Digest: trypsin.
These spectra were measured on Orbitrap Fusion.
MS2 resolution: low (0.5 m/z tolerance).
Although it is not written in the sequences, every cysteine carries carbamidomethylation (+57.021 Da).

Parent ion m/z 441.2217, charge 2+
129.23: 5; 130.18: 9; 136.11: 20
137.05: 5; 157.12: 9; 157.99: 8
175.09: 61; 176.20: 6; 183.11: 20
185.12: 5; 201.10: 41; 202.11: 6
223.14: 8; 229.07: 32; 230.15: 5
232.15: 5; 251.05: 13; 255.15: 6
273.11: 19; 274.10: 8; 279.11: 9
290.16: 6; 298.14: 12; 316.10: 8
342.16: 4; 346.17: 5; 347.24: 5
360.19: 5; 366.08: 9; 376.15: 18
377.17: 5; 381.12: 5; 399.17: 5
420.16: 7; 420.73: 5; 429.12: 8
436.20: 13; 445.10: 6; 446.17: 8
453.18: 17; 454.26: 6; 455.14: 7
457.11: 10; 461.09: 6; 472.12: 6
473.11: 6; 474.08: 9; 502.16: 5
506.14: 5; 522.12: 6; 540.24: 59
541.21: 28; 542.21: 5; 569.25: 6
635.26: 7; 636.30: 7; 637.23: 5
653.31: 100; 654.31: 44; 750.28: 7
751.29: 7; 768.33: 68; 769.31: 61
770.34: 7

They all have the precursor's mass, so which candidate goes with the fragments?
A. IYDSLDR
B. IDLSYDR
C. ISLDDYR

IDLSYDR, option B. Matched b and y ions by option: 3 for A, 9 for B and 5 for C.

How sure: secure
Ions assigned: immonium Y = 136.11, y1-H2O = 157.12, y1 = 175.09, a2 = 201.10, b2 = 229.07, y2-NH3 = 273.11, y2 = 290.16, b3 = 342.16, b4 = 429.12, y3-NH3 = 436.20, y3 = 453.18, y3 iso1 = 454.26, y4-H2O = 522.12, y4 = 540.24, y4 iso1 = 541.21, y5-H2O = 635.26, y5-NH3 = 636.30, y5 = 653.31, y5 iso1 = 654.31, y6-H2O = 750.28, y6 = 768.33